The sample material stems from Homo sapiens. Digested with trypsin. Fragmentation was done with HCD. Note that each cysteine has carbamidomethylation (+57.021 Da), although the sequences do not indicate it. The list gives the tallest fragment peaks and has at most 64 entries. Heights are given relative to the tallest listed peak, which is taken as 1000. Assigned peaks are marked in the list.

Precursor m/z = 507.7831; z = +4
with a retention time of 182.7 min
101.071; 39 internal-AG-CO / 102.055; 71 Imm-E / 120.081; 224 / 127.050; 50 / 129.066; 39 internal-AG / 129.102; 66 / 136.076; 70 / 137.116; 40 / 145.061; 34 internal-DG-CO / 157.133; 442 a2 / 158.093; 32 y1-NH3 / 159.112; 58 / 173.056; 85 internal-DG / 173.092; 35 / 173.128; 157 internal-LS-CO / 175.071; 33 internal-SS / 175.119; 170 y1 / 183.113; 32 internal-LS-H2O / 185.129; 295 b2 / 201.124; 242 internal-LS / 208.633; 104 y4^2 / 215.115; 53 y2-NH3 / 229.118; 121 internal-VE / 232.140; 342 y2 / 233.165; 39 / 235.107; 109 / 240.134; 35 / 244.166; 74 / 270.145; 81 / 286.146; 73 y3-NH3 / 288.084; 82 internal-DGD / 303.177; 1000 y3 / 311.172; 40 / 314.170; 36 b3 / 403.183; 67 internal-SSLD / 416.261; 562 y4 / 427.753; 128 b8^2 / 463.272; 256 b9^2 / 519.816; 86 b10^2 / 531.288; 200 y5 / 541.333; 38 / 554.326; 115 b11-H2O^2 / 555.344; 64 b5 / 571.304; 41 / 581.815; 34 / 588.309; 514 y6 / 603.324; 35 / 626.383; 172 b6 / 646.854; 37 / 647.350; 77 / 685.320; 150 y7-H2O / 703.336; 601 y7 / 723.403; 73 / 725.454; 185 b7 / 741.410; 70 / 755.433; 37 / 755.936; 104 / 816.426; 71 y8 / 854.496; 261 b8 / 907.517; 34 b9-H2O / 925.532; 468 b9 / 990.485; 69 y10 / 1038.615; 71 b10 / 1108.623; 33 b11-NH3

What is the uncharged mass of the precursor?
Mass (neutral) 2027.103 Da, computed as (m/z − 1.00728) × 4.

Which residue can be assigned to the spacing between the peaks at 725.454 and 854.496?
It works out to 129.042, which fits glutamate (E) (residue mass 129.043).

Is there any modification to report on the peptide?
No, nothing to report.

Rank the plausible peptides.
AIEKLAVEALSSLDGDLAGR, almost certain

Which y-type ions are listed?
y1, y2, y3, y4, y5, y6, y7, y8 and y10.